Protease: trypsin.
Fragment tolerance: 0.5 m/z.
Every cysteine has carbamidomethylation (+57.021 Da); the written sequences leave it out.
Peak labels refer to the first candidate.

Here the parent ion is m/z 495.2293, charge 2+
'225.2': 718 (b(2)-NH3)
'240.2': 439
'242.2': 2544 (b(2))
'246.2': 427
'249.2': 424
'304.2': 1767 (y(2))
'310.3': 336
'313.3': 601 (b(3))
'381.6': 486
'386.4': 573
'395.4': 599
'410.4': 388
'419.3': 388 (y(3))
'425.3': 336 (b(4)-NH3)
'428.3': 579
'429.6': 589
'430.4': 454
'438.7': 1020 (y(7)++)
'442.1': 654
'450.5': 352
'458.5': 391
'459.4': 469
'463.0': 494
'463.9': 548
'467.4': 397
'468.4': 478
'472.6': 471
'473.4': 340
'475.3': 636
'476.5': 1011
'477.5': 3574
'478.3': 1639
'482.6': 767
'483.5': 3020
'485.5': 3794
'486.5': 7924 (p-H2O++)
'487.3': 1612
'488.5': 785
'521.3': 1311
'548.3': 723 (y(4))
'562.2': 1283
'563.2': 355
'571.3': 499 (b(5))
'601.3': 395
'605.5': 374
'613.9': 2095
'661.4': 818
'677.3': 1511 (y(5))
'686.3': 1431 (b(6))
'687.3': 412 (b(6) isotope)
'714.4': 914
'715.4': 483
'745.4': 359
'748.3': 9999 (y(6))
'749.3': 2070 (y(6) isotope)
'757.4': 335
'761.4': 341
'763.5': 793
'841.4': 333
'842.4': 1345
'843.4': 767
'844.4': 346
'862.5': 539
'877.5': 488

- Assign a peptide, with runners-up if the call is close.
  - LQAEEDER (prob. 0.99)

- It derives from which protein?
  Ubiquitin carboxyl-terminal hydrolase (CGI_10018382, K1R2Y0), residues 487 to 494 (other genes whose proteins hold it: 3).

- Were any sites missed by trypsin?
  Zero missed sites.

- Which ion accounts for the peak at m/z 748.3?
  m/z 748.3 is assigned as y(6), that is, the last 6 residues (AEEDER), charge 1+.

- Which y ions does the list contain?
  y2, y3, y4, y5, y6 and y7.